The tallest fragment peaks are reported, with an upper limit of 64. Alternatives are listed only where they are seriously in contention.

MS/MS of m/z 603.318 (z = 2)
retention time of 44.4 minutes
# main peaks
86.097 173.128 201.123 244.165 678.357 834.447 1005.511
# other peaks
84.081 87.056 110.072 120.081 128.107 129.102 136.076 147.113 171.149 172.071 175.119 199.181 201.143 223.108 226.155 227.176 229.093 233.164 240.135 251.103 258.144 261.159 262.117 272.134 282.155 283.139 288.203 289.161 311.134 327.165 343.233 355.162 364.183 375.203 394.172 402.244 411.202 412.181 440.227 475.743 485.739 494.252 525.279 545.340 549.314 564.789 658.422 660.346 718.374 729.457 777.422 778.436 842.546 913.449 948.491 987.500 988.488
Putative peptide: SIGNGVEFLNR
Chance of being right: 0.99
Theoretical neutral mass: 1204.6200 Da; Share of listed intensity explained: 73%; Cleavages seen: 9 of 10; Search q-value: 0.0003; Neutral mass: 1204.621 Da
Ion assignments:
173.128 a2
1005.511 y9
678.357 y5
201.123 b2
86.097 imm(L/I)
834.447 y7
549.314 y4
988.488 y9-NH3
261.159 internal FL
175.119 y1
948.491 y8
777.422 y6
402.244 y3
258.144 b3
412.181 b5-NH3
289.161 y2
660.346 y5-H2O
87.056 imm(N)
120.081 imm(F)
375.203 internal FLN
172.071 internal GN
229.093 internal GNG
355.162 b4-NH3
987.500 y9-H2O
272.134 y2-NH3
494.252 y9-H2O²⁺
411.202 b5-H2O
240.135 b3-H2O
233.164 internal FL-CO

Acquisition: enzyme=trypsin. Instrument = Q Exactive HF.